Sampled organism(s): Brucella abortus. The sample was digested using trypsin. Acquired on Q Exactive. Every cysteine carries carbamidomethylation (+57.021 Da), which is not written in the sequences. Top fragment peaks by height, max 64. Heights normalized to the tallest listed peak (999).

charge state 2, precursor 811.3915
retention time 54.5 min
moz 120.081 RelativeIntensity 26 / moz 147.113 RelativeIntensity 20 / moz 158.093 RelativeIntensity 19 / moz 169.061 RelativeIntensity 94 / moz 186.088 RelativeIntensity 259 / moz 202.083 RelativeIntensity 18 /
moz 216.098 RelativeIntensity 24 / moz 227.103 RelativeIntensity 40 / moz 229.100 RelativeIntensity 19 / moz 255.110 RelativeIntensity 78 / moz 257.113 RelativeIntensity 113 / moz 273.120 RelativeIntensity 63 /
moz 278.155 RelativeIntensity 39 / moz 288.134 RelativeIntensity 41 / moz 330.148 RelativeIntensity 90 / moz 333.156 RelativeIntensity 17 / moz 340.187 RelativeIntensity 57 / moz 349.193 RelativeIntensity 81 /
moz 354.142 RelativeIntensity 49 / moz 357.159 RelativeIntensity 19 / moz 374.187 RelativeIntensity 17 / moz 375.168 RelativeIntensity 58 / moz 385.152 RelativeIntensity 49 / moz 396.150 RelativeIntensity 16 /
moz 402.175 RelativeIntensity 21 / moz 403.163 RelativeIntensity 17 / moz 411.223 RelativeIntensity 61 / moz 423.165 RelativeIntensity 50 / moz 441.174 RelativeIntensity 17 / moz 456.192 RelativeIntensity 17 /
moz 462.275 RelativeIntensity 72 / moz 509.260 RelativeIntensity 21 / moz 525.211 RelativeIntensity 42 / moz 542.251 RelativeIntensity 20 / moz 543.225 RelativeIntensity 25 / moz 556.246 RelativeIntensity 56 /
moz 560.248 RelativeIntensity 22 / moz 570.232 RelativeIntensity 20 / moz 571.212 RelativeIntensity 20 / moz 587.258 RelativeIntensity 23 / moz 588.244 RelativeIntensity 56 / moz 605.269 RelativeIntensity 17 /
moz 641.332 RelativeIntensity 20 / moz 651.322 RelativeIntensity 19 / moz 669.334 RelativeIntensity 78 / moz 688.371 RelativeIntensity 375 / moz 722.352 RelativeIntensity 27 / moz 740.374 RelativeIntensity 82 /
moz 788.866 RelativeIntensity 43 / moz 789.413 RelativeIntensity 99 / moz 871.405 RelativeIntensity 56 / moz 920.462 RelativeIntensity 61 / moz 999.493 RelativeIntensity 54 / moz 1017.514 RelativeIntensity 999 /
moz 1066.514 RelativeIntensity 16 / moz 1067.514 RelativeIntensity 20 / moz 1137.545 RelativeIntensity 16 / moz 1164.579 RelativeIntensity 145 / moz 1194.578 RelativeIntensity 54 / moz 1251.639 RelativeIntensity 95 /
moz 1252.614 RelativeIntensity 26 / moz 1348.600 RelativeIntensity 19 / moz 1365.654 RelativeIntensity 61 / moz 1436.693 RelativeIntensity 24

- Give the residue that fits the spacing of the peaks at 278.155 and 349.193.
  Delta = 71.038; match: alanine (A) (residue mass 71.037).

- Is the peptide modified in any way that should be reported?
  None to report.

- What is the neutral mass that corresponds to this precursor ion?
  1620.768 Da, found by subtracting 1.00728 from the m/z and multiplying the difference by 2.

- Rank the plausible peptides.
  GQANSFPMTPEIAMK, probability 0.99

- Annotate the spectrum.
  120.081 [immonium F] | 147.113 [y1] | 158.093 [a2] | 169.061 [b2-NH3] | 186.088 [b2] | 202.083 [int NS] | 227.103 [int PE] | 229.100 [int PM] | 255.110 [int ANS-H2O] | 273.120 [int ANS] | 278.155 [y2] | 330.148 [int PMT] | 340.187 [int PEI] | 349.193 [y3] | 354.142 [b4-NH3] | 411.223 [int PEIA] | 441.174 [b5-NH3] | 462.275 [y4] | 509.260 [y9^2] | 556.246 [int PMTPE] | 587.258 [b6-H2O] | 588.244 [b6-NH3] | 605.269 [b6] | 688.371 [y6] | 789.413 [y7] | 920.462 [y8] | 999.493 [y9-H2O] | 1017.514 [y9] | 1164.579 [y10] | 1365.654 [y12] | 1436.693 [y13]